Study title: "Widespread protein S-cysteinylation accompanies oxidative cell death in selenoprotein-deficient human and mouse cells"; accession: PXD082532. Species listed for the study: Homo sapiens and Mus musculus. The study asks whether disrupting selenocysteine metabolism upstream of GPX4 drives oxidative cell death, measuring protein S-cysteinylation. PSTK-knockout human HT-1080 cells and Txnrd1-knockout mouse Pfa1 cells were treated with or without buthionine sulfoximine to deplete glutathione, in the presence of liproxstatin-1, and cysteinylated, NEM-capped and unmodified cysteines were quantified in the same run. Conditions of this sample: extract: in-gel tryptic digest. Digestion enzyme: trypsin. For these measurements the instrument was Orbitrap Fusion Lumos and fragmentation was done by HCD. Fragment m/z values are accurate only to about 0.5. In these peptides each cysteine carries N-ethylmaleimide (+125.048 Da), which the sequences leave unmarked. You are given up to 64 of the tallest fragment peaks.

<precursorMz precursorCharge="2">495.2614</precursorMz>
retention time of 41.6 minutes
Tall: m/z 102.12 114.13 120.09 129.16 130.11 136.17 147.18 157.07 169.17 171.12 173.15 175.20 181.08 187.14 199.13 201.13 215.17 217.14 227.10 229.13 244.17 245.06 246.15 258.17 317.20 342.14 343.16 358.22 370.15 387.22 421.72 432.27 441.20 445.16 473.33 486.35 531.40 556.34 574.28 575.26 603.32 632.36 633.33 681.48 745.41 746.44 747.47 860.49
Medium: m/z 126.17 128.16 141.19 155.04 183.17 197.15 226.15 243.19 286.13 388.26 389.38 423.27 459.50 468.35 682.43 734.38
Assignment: [+42.0106]-SDLTVDAVK
ID confidence: 0.80
Not ruled out: something else 0.20
Observed mass: 988.508 Da
Peak annotations: 632.36 = y6, 745.41 = y7, 245.06 = b2, 129.16 = y1-H2O, 147.18 = y1, 102.12 = a1, 746.44 = y7 isotope, 227.10 = b2-H2O, 217.14 = a2, 531.40 = y5, 486.35 = p-H2O 2+, 860.49 = y8, 432.27 = y4, 317.20 = y3, 246.15 = y2, 358.22 = b3, 229.13 = y2-NH3, 441.20 = b4-H2O